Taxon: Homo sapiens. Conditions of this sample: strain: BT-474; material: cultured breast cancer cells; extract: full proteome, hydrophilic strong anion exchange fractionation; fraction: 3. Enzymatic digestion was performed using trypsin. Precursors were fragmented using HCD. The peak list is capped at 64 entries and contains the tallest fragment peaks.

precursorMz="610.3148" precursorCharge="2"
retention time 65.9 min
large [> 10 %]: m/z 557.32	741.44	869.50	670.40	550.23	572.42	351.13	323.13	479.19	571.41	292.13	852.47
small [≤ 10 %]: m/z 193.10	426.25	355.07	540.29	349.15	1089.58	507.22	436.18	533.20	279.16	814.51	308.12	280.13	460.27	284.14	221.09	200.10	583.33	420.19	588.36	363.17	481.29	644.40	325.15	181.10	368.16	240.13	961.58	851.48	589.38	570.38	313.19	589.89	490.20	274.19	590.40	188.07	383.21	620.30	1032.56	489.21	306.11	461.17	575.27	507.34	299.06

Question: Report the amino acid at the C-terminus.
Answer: Arginine [R].

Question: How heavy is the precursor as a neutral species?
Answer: Taking the proton mass 1.00728 off the m/z and then multiplying by 2 gives 1218.615 Da.

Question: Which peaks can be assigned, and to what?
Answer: 188.07 (b2), 193.10 (internal-GY-CO), 200.10 (internal-QA), 221.09 (internal-GY), 274.19 (y2), 284.14 (internal-PW), 292.13 (internal-YQ), 313.19 (internal-QAL), 323.13 (a3), 349.15 (internal-GYQ), 351.13 (b3), 363.17 (internal-YQA), 383.21 (internal-PWV), 420.19 (internal-GYQA), 460.27 (y3), 461.17 (b4-H2O), 479.19 (b4), 533.20 (b5-NH3), 540.29 (y4-NH3), 550.23 (b5), 557.32 (y4), 670.40 (y5), 741.44 (y6), 852.47 (y7-NH3), 869.50 (y7), 1032.56 (y8), 1089.58 (y9)

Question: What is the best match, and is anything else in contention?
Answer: {"[Carbamyl]-SGYQALPWVR": 0.99}

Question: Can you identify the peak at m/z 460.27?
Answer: mz=460.27; ion=y3; description=the last 3 residues (WVR), charge 1+

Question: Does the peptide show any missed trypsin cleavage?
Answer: Zero missed sites.